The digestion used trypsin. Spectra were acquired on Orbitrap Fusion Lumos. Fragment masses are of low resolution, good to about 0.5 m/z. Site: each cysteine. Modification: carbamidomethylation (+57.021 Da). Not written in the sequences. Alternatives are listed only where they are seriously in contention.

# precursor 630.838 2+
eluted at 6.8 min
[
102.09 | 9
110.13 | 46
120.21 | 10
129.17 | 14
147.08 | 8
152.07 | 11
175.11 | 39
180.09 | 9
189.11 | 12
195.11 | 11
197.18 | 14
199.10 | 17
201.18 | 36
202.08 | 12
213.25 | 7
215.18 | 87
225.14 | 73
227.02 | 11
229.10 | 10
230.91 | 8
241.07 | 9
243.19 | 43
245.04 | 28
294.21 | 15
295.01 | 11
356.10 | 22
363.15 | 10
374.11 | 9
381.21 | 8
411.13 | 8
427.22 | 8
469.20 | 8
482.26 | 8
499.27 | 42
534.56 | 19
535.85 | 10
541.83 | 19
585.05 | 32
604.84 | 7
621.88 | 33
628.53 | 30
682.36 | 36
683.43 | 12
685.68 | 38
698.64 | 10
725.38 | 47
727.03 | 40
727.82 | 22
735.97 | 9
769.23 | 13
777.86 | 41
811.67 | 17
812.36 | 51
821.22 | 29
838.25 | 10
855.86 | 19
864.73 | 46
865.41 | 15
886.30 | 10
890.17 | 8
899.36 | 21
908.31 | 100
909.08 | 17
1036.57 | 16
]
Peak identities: y1 = 175.11 | y5 = 499.27 | y6 = 628.53 | y7 = 725.38 | y7(2+) = 363.15 | y10 = 1036.57 | b2 = 225.14 | y5-17 = 482.26 | a2 = 197.18 | a3 = 294.21 | p-18(2+) = 621.88
Interpretation: HSPTLPEPGGLR (prob. 99%)
Mods: none | Chemical formula: C55H89N17O17 | Calculated mass: 1259.6622 Da | Matched intensity: 23% | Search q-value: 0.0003